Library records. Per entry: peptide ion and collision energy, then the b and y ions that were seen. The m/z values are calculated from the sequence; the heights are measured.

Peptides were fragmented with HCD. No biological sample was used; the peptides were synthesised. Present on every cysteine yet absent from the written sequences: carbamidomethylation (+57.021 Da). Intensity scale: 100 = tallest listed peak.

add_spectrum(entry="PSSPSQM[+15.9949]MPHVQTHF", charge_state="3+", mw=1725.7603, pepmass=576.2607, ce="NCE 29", masses=[166.09, 185.09, 272.12, 303.15, 404.19, 433.22, 532.25, 584.27, 631.32, 636.29, 662.29, 679.80, 728.33, 768.38, 771.85, 815.36, 865.43, 996.47, 1143.51], heights=[5, 45, 24, 22, 11, 29, 16, 6, 20, 10, 8, 28, 100, 7, 42, 33, 80, 8, 13], assignment=["y1", "b2", "b3", "y2", "y3", "y7++", "y4", "b6", "y5", "y10++", "b12++", "y11++", "y12++", "y6", "y13++", "y14++", "y7", "y8", "y9"])

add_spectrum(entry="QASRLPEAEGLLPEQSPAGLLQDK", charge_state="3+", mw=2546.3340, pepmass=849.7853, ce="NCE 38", masses=[147.11, 200.10, 262.14, 287.14, 390.20, 391.71, 421.24, 427.23, 443.24, 491.75, 503.28, 520.26, 556.32, 576.80, 616.37, 641.84, 653.37, 673.39, 744.43, 782.42, 841.48, 853.45, 928.51, 966.49, 982.50, 996.52, 1039.52, 1056.57, 1152.60, 1185.61, 1265.68, 1282.66], heights=[13, 6, 25, 2, 17, 3, 5, 7, 14, 4, 39, 16, 15, 4, 9, 4, 3, 28, 12, 28, 68, 14, 29, 5, 20, 4, 100, 8, 41, 8, 23, 26], assignment=["y1", "b2", "y2", "b3", "y3", "b7++", "y8++", "b8++", "b4", "b9++", "y4", "b10++", "b5", "b11++", "y5", "y12++", "b6", "y6", "y7", "b7", "y8", "b8", "y9", "b19++", "b9", "y19++", "b10", "y10", "b11", "y11", "b12", "y12"])

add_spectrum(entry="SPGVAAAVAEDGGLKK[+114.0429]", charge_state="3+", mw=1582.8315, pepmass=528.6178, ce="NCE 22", masses=[185.09, 242.11, 261.16, 280.18, 308.69, 341.18, 366.21, 389.25, 412.22, 430.73, 466.25, 483.26, 502.33, 515.78, 551.30, 554.29, 559.36, 586.82, 616.38, 622.34, 653.36, 671.87, 700.38, 724.40, 731.40, 853.44, 860.45, 931.48, 968.47, 1030.55, 1082.51, 1195.60], heights=[17, 8, 22, 6, 12, 25, 28, 20, 14, 22, 44, 14, 14, 10, 11, 62, 32, 14, 71, 55, 100, 10, 55, 59, 89, 16, 37, 26, 4, 3, 6, 4], assignment=["b2", "b3", "y1", "y4++", "y5++", "b4", "y6++", "y2", "b5", "y7++", "y8++", "b6", "y3", "y9++", "y10++", "b7", "y4", "y11++", "y5", "y12++", "b8", "y13++", "y14++", "b9", "y6", "b10", "y7", "y8", "b11", "y9", "b13", "b14"])

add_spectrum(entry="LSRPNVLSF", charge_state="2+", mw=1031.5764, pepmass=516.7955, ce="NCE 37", masses=[166.09, 201.12, 253.12, 284.66, 334.20, 357.22, 390.74, 434.26, 568.32, 667.39, 780.47, 832.47, 867.50, 919.50], heights=[85, 9, 62, 6, 6, 19, 1, 1, 52, 100, 47, 2, 18, 4], assignment=["y1", "b2", "y2", "b5++", "b6++", "b3", "b7++", "b8++", "b5", "b6", "b7", "y7", "b8", "y8"])

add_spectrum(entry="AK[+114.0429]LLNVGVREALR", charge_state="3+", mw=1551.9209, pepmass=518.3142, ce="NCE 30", masses=[175.12, 314.18, 400.74, 427.27, 450.27, 507.30, 563.84, 620.38, 741.45], heights=[3, 5, 2, 2, 2, 9, 33, 100, 3], assignment=["y1", "b2", "y7++", "b3", "y8++", "y9++", "y10++", "y11++", "y12++"])

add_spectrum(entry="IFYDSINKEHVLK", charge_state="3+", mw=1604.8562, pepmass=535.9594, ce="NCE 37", masses=[147.11, 260.20, 261.16, 359.27, 377.23, 434.26, 490.80, 496.32, 534.31, 591.83, 625.37, 673.36, 673.84, 746.89, 753.46, 867.50, 980.59, 1067.62, 1182.65], heights=[100, 96, 48, 29, 7, 13, 6, 43, 47, 35, 41, 57, 40, 31, 29, 82, 7, 29, 31], assignment=["y1", "y2", "b2", "y3", "y6++", "y7++", "y8++", "y4", "y9++", "y10++", "y5", "y11++", "b11++", "y12++", "y6", "y7", "y8", "y9", "y10"])